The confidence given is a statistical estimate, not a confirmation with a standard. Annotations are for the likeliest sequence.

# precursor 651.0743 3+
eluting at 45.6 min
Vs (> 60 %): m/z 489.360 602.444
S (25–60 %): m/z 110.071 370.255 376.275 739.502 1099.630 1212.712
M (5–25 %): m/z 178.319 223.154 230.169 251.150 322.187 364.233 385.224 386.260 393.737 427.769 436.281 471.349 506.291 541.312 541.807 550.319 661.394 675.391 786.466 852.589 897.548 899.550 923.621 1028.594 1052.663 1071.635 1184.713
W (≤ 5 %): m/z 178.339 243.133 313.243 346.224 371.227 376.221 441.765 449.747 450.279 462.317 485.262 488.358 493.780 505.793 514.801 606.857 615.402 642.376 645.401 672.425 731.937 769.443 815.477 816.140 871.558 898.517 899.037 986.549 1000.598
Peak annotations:
* 376.275 = y1
* 489.360 = y2
* 602.444 = y3
* 739.502 = y4
* 370.255 = y4(2+)
* 852.589 = y5
* 923.621 = y6
* 462.317 = y6(2+)
* 1052.663 = y7
* 471.349 = b2
* 615.402 = b4
* 672.425 = b5
* 786.466 = b6
* 393.737 = b6(2+)
* 899.550 = b7
* 450.279 = b7(2+)
* 1028.594 = b8
* 514.801 = b8(2+)
* 1099.630 = b9
* 550.319 = b9(2+)
* 1212.712 = b10
* 606.857 = b10(2+)
* 675.391 = b11(2+)
* 731.937 = b12(2+)
* 769.443 = b6-NH3
* 385.224 = b6-NH3(2+)
* 441.765 = b7-NH3(2+)
* 505.793 = b8-H2O(2+)
* 506.291 = b8-NH3(2+)
* 541.312 = b9-H2O(2+)
* 541.807 = b9-NH3(2+)
* 871.558 = a7
* 1000.598 = a8
* 1071.635 = a9
* 1184.713 = a10
* 645.401 = precursor-NH3(3+)
* 223.154 = internal IH-CO
* 243.133 = internal LE
* 251.150 = internal IH
* 322.187 = internal AIH
* 364.233 = internal IHI
* 110.071 = immonium H
* 230.169 = tag ion
Interpretation: LK[TMT6plex]GSGNLEAIHIIK[TMT6plex] [secure, 99%]
Formula: C83[13C]8H157N21[15N]2O23
Precursor mass error: -1.1 ppm
Cleavages seen: 11 of 13
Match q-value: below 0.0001
Organism: Homo sapiens
Neutral mass: 1950.201 Da
Stretches of unproven order: L1-K2, G3-S4

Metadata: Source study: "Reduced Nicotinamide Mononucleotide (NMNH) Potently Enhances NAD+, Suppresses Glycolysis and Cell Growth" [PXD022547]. The specimen is from Homo sapiens. Conditions of this sample: material: cultured cells. For digestion, trypsin was used. Data were collected with HCD fragmentation on Orbitrap Fusion Lumos.